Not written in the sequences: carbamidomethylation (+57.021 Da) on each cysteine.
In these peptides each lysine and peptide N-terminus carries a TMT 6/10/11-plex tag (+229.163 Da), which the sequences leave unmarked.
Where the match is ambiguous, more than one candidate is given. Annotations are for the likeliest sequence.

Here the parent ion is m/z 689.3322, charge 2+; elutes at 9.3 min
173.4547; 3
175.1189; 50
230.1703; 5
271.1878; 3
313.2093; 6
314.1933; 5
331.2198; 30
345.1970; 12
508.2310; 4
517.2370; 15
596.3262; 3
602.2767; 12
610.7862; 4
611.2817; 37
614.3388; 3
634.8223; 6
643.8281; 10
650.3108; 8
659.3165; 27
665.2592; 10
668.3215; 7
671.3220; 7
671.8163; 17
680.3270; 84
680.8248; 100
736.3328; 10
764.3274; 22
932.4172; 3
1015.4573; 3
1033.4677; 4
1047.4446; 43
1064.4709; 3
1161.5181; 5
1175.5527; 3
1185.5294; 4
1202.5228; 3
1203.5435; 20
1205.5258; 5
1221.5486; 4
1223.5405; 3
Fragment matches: parent-17^2 (680.8248); parent-18^2 (680.3270); y1 (175.1189); b7 (1047.4446); y2 (331.2198); b4 (764.3274); b8 (1203.5435); y8^2 (517.2370); b1 (345.1970); b8^2 (602.2767); b3 (665.2592); a4 (736.3328); y2-18 (313.2093); y2-17 (314.1933); whole tag (230.1703); y8-18^2 (508.2310); b8-18 (1185.5294); y8 (1033.4677); y5 (614.3388); a8 (1175.5527); y8-18 (1015.4573); y5-18 (596.3262); b6 (932.4172)
Candidate sequences:
1. DCCVPADRR (99%)
Modifications: only the fixed ones | Calculated mass: 1376.6492 Da | Bonds covered: 6 of 8 | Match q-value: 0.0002 | Protein: Beta-defensin 126 (DEFB126, Q9BYW3) | Measured neutral mass: 1376.650 Da | Residues the ladder does not order: P5-A6

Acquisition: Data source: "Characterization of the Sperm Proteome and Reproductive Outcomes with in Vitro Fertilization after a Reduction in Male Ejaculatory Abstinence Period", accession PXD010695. The biological source of the sample is Homo sapiens. Conditions of this sample: material: sperm from semen; clinical group: normal. For digestion, trypsin was used. Spectra were acquired by HCD fragmentation; the instrument was Orbitrap Fusion.